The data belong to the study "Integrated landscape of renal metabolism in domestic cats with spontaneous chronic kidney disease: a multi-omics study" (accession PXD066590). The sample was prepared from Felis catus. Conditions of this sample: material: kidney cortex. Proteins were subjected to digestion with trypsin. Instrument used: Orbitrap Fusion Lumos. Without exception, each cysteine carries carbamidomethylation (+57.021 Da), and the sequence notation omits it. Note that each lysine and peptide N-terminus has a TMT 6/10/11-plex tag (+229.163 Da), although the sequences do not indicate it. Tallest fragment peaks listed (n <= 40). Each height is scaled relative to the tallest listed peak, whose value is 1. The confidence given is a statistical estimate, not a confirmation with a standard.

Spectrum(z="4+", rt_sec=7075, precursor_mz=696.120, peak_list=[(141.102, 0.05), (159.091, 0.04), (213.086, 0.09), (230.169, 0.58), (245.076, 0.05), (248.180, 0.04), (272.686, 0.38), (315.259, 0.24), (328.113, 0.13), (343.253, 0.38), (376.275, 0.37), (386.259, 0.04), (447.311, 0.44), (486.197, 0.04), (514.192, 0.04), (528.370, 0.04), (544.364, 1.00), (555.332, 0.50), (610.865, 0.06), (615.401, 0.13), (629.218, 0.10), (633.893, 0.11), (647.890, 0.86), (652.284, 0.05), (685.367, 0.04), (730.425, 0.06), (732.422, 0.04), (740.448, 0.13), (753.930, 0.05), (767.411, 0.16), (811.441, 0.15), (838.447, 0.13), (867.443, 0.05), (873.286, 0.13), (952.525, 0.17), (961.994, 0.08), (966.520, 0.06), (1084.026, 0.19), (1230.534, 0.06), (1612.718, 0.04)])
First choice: IPDPDAVKPDDWDEDAPAK
Posterior probability: 0.99
Modified residues: only the fixed ones
Chemical formula: C116[13C]12H196N25[15N]3O40
Matched intensity: 87%
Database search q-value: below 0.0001
Taxon: Felis catus
Precursor neutral mass: 2780.451 Da
Residues whose order the peaks leave open: P2-D3, P4-D5, V7-K8, P9-D10, W12-D13
Peak assignments: imm(W) = 159.091; int. PD = 213.086; tag ion = 230.169; int. DE = 245.076; y3²⁺ = 272.686; a1 = 315.259; int. DPD = 328.113; b1 = 343.253; y1 = 376.275; y2 = 447.311; int. PDDW = 514.192; int. AVK = 528.370; y3 = 544.364; b3 = 555.332; y4 = 615.401; int. PDDWD = 629.218; b8²⁺ = 647.890; int. KPDD = 685.367; y5 = 730.425; int. PDAVK = 740.448; b10²⁺ = 753.930; b5 = 767.411; b11²⁺ = 811.441; b6 = 838.447; b13²⁺ = 961.994; b15²⁺ = 1084.026